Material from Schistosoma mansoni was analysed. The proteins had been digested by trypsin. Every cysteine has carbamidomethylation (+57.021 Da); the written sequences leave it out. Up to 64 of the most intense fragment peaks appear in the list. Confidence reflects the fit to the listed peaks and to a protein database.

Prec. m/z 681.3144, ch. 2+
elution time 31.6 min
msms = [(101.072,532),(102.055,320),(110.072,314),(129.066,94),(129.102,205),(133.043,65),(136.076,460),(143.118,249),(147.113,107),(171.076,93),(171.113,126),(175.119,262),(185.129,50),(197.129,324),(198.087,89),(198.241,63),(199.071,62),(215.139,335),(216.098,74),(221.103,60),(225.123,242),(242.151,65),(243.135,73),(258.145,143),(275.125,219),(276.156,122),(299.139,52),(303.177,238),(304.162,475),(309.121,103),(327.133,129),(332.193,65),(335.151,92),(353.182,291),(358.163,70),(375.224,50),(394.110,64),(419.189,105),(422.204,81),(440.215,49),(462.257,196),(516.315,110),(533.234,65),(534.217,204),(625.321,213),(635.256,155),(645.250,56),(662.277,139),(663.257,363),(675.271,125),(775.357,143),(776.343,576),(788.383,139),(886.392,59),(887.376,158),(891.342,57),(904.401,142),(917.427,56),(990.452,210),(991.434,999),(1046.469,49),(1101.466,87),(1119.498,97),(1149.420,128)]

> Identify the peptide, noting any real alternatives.
ELQSQLEDDQ[Deamidated]R
P(correct): 98%

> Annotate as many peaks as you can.
imm Q at 101.072 | a1 at 102.055 | y1 at 175.119 | internal-QS-H2O at 198.087 | a2 at 215.139 | internal-QS at 216.098 | b2-H2O at 225.123 | internal-LQ at 242.151 | b2 at 243.135 | y2 at 304.162 | b3-H2O at 353.182 | internal-LED at 358.163 | y3 at 419.189 | b4-H2O at 440.215 | y4 at 534.217 | y5-H2O at 645.250 | y5 at 663.257 | y6 at 776.343 | y7-H2O at 886.392 | y7-NH3 at 887.376 | y7 at 904.401 | y8 at 991.434 | y9 at 1119.498

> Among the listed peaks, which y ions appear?
y1, y2, y3, y4, y5, y6, y7, y8 and y9.

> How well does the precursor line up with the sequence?
Calculated m/z 681.3126 implies an error of +2.6 ppm.